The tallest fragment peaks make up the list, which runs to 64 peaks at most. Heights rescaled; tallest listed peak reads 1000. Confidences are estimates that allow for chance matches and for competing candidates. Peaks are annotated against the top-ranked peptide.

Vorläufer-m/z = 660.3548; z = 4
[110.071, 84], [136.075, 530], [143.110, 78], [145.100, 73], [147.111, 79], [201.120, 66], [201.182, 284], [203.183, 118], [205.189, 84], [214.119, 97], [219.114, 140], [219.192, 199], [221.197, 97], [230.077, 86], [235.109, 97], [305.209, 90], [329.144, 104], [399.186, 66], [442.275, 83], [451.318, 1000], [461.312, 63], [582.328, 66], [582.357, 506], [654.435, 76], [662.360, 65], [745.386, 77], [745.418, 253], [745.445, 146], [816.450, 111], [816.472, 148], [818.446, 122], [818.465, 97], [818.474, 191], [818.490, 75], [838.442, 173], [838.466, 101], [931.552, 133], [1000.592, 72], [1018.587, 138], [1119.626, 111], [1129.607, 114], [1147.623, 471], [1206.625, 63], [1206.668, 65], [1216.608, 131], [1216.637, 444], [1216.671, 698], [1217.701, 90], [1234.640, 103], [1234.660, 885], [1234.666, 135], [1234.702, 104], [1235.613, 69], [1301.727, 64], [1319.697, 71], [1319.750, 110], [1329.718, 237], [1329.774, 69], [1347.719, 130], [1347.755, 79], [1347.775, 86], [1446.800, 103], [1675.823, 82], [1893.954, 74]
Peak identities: [(451.318, "y1 +K[iTRAQ8plex]"), (582.357, "y2 +M"), (745.418, "y3 +Y"), (816.450, "y4 +A"), (461.312, "b1 +[iTRAQ8plex]-R"), (818.465, "b4 +LED"), (931.552, "b5 +L"), (1018.587, "b6 +S"), (1147.623, "b7 +E"), (1234.660, "b8 +S"), (1347.755, "b9 +I"), (1446.800, "b10 +V"), (838.442, "b12(2+) +ND"), (1893.954, "b14 +FA"), (1129.607, "b7-H2O"), (1216.637, "b8-H2O"), (1329.718, "b9-H2O"), (1119.626, "a7"), (1206.668, "a8"), (1319.750, "a9"), (1319.697, "parent(2+)"), (214.119, "int(VN)"), (219.114, "int(FA)"), (230.077, "int(ND)"), (235.109, "int(AY)"), (329.144, "int(VND)"), (136.075, "Imm-Y"), (305.209, "intact tag")]
Putative IDs:
  [iTRAQ8plex]-RLEDLSESIVNDFAYMK[iTRAQ8plex]	very strong, 99%
Modifications: an iTRAQ 8-plex tag on the N-terminus and an iTRAQ 8-plex tag on K17; Elemental formula: C103[13C]14H188N28[15N]2O36S; Theoretical neutral mass: 2637.3934 Da; Precursor mass error: -1.2 ppm; Matched intensity: 60%; Backbone bonds with an ion: 13 of 16; Protein's organism: Felis catus; Residues the ladder does not order: L2-D4, N11-D12

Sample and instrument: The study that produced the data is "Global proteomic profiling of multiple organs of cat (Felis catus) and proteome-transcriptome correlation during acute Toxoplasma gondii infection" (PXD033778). The sample was prepared from Felis catus. Recorded for this sample: time: 7 days post-infection. Proteins were cut into peptides with trypsin. Run on TripleTOF 5600.